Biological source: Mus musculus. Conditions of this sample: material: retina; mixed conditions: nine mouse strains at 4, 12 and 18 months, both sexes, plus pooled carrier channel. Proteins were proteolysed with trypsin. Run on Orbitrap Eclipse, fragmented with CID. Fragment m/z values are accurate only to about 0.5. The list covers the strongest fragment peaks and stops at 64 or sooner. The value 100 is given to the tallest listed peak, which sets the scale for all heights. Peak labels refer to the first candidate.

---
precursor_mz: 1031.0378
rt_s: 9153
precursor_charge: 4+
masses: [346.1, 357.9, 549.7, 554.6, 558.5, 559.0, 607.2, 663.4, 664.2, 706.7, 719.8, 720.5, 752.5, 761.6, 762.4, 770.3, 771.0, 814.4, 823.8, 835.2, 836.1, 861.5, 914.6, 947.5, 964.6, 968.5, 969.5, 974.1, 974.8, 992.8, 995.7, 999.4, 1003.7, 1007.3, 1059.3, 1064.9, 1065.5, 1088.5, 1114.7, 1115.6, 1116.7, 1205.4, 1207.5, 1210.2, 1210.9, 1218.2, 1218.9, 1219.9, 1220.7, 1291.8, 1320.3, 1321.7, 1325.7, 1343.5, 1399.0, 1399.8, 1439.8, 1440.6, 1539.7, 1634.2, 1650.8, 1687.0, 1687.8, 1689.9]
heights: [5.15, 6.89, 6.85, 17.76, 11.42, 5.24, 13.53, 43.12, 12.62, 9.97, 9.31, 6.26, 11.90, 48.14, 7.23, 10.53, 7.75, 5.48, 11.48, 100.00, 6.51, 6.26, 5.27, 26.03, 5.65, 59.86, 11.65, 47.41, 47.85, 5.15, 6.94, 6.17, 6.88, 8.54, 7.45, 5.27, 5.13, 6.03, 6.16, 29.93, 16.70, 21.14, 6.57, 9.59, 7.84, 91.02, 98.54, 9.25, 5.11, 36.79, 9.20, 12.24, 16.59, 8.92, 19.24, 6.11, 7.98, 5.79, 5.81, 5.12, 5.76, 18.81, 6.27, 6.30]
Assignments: 947.5 is y6, 1115.6 is y8, 558.5 is y8++, 752.5 is y11++, 1689.9 is y13, 974.1 is y15++, 1218.2 is y19++, 1291.8 is y20++, 1399.0 is y22++, 968.5 is b6, 1065.5 is b7, 1325.7 is b9, 663.4 is b9++, 1539.7 is b11, 770.3 is b11++, 1687.0 is b12, 1439.8 is b22++, 969.5 is b6 13C, 1116.7 is y8 13C, 1687.8 is b12 13C
Rank 1: (tmtpro)-LGDNTYPFLLTFPDYLPC(cam)SVM(ox)LQPAPQDVGK(tmtpro) 90%
Molecular formula: C177[13C]14H292N38[15N]4O54S2
Bonds covered: 11 of 30
Protein match: S-arrestin (Sag, P20443)
Location: 112-142
Organism: Mus musculus
Precursor neutral mass: 4120.122 Da
Order taken from the database: L1-Y6, F8-L9, L10-T11, P13-L16, P17-C18, S19-V20, M21-L22, P24-A25, P26-K31